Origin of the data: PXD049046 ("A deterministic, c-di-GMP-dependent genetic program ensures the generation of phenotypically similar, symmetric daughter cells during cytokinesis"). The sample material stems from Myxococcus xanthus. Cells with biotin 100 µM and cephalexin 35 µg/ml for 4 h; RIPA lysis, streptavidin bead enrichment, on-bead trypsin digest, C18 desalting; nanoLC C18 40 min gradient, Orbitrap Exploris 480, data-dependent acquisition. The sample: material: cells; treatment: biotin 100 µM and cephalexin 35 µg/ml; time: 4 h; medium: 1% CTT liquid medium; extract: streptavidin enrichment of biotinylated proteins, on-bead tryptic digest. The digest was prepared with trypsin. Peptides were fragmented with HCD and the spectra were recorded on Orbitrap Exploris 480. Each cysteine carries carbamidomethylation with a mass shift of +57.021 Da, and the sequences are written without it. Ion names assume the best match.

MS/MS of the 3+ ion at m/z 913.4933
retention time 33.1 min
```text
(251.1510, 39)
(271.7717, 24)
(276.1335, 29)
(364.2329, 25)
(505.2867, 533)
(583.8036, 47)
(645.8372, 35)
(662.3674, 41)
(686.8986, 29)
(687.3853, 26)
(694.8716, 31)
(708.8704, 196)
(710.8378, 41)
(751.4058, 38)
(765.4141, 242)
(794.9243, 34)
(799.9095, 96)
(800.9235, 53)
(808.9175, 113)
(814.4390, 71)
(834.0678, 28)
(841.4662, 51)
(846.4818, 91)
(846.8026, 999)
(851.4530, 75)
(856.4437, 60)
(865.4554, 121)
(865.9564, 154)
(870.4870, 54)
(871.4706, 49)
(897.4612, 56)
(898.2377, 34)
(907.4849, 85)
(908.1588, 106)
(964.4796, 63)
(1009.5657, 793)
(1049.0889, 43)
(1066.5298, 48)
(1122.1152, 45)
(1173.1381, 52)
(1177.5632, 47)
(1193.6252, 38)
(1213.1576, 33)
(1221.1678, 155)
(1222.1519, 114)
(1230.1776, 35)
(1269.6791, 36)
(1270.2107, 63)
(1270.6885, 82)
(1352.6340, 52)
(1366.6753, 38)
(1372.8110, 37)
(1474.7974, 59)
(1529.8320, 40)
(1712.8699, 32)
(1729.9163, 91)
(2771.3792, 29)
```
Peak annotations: 1009.5657: y9, 505.2867: y9²⁺, 1372.8110: y12 +LHI, 686.8986: y12²⁺, 1122.1152: y19²⁺, 1221.1678: y21²⁺ +PT, 1269.6791: y22²⁺ +P, 846.8026: y22³⁺, 1366.6753: b12, 808.9175: b14²⁺ +LH, 1729.9163: b15 +I, 865.4554: b15²⁺, 799.9095: b14-H2O²⁺, 1712.8699: b15-NH3, 856.4437: b15-H2O²⁺, 907.4849: parent-H2O³⁺, 364.2329: internal LHI, 865.9564: b15²⁺ iso1
Peptide call: EAPPTFQQVRPDLHIPPEIEAVVR
Certainty: probable
Mods: none | Calculated monoisotopic mass: 2737.4551 Da | Explained intensity: 60% | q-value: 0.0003 | Observed mass: 2737.458 Da | Order not fixed by the main ion series: E1-A2, P4-T5, F6-D12, L13-H14, P16-R24